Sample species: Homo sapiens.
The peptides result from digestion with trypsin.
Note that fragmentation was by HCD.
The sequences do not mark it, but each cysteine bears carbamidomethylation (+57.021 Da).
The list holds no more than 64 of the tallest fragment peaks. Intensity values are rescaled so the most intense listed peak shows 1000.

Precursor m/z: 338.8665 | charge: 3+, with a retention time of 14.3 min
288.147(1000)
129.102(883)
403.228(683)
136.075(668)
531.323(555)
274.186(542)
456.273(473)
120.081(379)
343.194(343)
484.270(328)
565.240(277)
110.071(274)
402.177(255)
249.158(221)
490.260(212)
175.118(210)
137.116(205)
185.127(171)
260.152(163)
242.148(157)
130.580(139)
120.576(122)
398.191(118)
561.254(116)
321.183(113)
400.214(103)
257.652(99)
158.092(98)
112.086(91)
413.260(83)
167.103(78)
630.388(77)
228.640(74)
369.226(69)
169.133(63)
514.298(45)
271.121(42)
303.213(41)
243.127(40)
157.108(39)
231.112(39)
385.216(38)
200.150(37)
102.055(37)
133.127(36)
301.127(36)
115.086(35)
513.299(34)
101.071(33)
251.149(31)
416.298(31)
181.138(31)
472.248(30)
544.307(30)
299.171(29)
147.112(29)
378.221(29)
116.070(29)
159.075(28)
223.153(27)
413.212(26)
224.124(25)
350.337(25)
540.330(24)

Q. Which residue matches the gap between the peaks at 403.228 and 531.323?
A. Subtraction gives 128.095, which matches the residue mass of lysine (K) (128.095).

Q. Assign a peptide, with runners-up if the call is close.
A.
* RMPVKEVR [99%]

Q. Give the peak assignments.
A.
175.118	y1 +R
274.186	y2 +V
403.228	y3 +E
531.323	y4 +K
630.388	y5 +V
288.147	b2 +RM
484.270	b4 +PV
157.108	y1-H2O
158.092	y1-NH3
385.216	y3-H2O
514.298	y4-NH3
257.652	y4-NH3(2+)
271.121	b2-NH3
260.152	a2
456.273	a4
102.055	Imm-E
112.086	Imm-R-NH3

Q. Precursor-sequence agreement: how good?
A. The expected m/z is 338.8674, making the error -2.7 ppm.

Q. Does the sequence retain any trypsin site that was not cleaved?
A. 2, on the C-terminal side of R1 and K5.

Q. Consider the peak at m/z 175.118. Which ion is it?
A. The annotation at m/z 175.118 is y1, which stands for the last residue (R), charge 1+.

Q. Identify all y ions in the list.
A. y1, y2, y3, y4 and y5.